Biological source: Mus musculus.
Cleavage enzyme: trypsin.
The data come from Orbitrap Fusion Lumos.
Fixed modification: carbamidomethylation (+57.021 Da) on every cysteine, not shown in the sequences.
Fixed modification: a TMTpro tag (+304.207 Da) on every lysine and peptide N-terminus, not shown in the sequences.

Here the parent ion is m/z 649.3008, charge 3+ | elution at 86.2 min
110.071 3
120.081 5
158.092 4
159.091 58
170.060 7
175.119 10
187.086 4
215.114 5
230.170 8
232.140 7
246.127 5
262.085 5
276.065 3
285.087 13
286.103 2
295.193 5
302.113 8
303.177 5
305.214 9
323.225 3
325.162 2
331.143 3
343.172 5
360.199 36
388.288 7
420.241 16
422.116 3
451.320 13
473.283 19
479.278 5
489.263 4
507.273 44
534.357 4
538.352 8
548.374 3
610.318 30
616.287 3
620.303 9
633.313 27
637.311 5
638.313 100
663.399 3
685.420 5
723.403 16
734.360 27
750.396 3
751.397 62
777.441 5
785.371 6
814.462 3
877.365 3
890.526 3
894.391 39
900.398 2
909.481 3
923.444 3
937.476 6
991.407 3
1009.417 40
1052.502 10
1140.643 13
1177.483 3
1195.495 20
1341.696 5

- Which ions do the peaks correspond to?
  175.119	y1 +R
232.140	y2 +G
303.177	y3 +A
360.199	y4 +G
473.283	y5 +I
633.313	y6 +C
734.360	y7 +T
894.391	y8 +C
1009.417	y9 +D
1195.495	y10 +W
420.241	b1 +D
507.273	b2 +S
638.313	b3 +M
751.397	b4 +I
937.476	b5 +W
1052.502	b6 +D
158.092	y1-NH3
215.114	y2-NH3
343.172	y4-NH3
616.287	y6-NH3
877.365	y8-NH3
991.407	y9-H2O
1177.483	y10-H2O
489.263	b2-H2O
620.303	b3-H2O
479.278	a2
610.318	a3
723.403	a4
909.481	a5
262.085	internal CT
276.065	internal DC
302.113	internal WD
331.143	internal CIG
422.116	internal CTC
159.091	imm. W
305.214	whole tag

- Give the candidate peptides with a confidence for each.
  DSMIWDCTCIGAGR [0.99]

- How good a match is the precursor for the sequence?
  The calculated value is m/z 649.3012, and the resulting error is -0.6 ppm.

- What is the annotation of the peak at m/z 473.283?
  The annotation at m/z 473.283 is y5, which stands for the last 5 residues (IGAGR), charge 1+.

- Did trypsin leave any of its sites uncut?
  Missed sites: 0.